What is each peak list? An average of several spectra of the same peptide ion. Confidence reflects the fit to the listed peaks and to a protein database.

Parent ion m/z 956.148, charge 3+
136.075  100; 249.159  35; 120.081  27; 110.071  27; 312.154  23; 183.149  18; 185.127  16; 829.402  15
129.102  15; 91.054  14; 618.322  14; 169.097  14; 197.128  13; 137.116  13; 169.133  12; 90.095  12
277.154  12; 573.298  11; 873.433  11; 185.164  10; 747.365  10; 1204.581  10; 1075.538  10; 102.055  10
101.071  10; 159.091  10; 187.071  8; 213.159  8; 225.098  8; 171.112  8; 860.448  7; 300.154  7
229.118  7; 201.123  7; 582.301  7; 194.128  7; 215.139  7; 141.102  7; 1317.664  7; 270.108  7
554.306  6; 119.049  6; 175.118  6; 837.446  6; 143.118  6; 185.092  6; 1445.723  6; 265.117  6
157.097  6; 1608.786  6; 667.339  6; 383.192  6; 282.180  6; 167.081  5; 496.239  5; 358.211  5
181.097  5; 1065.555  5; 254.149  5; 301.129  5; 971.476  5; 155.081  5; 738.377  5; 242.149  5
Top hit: LYTGEIPLFSHYQIESQIESAFQR[Label:13C(6)15N(4)], 99%
From protein: Ribonuclease E (rne, P21513)
Location: 258-281
Taxon: Escherichia coli
Peaks accounted for: 136.075 imm Y, 249.159 a2, 120.081 imm F, 110.071 imm H, 185.127 y1, 618.322 y5, 277.154 b2, 873.433 y14(2+), 747.365 y6, 1204.581 y10, 1075.538 y9, 102.055 imm E, 101.071 imm Q, 187.071 internal-GE, 225.098 internal-SH, 860.448 y7, 300.154 internal-GEI, 582.301 internal-PLFSH, 1317.664 y11, 1445.723 y12, 265.117 internal-YT, 157.097 y2(2+), 1608.786 y13, 358.211 internal-PLF, 301.129 internal-HY, 971.476 y8-NH3, 242.149 internal-QI

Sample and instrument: The biological material was derived from Escherichia coli. Tandem mass spectra were obtained by HCD.